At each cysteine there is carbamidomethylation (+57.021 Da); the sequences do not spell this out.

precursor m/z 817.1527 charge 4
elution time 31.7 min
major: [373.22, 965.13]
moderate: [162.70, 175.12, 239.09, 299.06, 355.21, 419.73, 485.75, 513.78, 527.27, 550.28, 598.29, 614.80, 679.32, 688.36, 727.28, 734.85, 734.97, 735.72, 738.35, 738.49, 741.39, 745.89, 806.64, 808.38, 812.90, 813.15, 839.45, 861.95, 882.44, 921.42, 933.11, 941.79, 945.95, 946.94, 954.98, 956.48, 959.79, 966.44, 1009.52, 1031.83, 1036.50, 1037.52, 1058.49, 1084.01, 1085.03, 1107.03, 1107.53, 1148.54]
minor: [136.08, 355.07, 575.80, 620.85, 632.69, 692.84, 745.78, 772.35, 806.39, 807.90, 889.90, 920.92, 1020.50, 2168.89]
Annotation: [(175.12, "y1 +R"), (373.22, "y3 +PT"), (485.75, "y9 2+"), (550.28, "y10 2+ +E"), (614.80, "y11 2+ +E"), (679.32, "y12 2+ +E"), (772.35, "y14 2+ +AD"), (945.95, "y17 2+ +LYA"), (1058.49, "y19 2+ +PQ"), (1107.03, "y20 2+ +P"), (738.35, "y20 3+"), (355.21, "b6 2+"), (419.73, "b7 2+ +E"), (527.27, "b9 2+ +SQ"), (575.80, "b10 2+ +P"), (688.36, "b12 2+ +PQ"), (861.95, "b15 2+ +LYA"), (954.98, "b17 2+ +AD"), (1084.01, "b19 2+ +EE"), (1148.54, "b20 2+ +E"), (965.13, "b26 3+"), (882.44, "y8-NH3"), (1036.50, "b9-NH3"), (812.90, "precursor-NH3 4+"), (136.08, "imm Y"), (1107.53, "y20 2+ iso1")]
Peptide: RIRGPEESQPPQLYAADEEEAPGTRDPTR (very likely, 90%)
Modified residues: none
Elemental formula: C137H217N43O50
Monoisotopic mass: 3264.5759 Da
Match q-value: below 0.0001
Organism: Homo sapiens
Precursor neutral mass: 3264.582 Da

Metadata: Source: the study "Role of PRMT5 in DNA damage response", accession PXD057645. The sample under study is from Homo sapiens. Proteins were proteolysed with trypsin. The peptide ions were fragmented by HCD; the mass spectrometer was Orbitrap Exploris 240.